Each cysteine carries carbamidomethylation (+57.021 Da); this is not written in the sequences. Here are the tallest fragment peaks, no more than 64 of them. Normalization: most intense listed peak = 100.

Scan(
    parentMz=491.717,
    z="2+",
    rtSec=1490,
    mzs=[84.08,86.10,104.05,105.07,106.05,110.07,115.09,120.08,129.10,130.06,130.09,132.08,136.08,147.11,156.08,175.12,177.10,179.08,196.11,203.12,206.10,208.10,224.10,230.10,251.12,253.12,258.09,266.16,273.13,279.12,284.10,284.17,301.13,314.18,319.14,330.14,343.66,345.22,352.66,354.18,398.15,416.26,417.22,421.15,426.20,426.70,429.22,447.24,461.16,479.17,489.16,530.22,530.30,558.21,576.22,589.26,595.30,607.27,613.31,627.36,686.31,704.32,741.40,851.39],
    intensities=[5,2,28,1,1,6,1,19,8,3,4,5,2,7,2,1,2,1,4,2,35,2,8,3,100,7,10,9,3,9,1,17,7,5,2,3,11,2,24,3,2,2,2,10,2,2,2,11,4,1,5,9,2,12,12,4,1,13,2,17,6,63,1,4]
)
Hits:
1. MFPCYHK (99%)
Modified residues: only the fixed ones
Formula: C45H63N11O10S2
Calculated monoisotopic mass: 981.4201 Da
Bonds covered: 6 of 6
Observed mass: 981.419 Da
What each peak is: 84.08 (immonium K-NH3) | 104.05 (immonium M) | 110.07 (immonium H) | 120.08 (immonium F) | 129.10 (y1-H2O) | 130.09 (y1-NH3) | 136.08 (immonium Y) | 147.11 (y1) | 230.10 (internal-PC-CO) | 251.12 (a2) | 258.09 (internal-PC) | 266.16 (y2-H2O) | 273.13 (internal-YH-CO) | 279.12 (b2) | 284.17 (y2) | 301.13 (internal-YH) | 352.66 (y5++) | 421.15 (internal-PCY) | 426.20 (y6++) | 426.70 (y6++ 13C) | 429.22 (y3-H2O) | 447.24 (y3) | 461.16 (internal-CYH) | 558.21 (internal-PCYH) | 589.26 (y4-H2O) | 607.27 (y4) | 704.32 (y5) | 851.39 (y6)

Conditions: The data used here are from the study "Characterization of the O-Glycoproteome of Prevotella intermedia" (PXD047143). Organism: Prevotella intermedia ATCC 25611 = DSM 20706. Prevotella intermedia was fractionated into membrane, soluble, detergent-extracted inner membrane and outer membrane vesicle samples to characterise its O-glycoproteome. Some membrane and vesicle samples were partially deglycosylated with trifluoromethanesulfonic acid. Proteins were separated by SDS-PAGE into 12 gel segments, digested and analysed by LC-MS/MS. Sample conditions: strain: ATCC 25611. Proteins were subjected to digestion with trypsin. For these measurements the instrument was Orbitrap Fusion Lumos.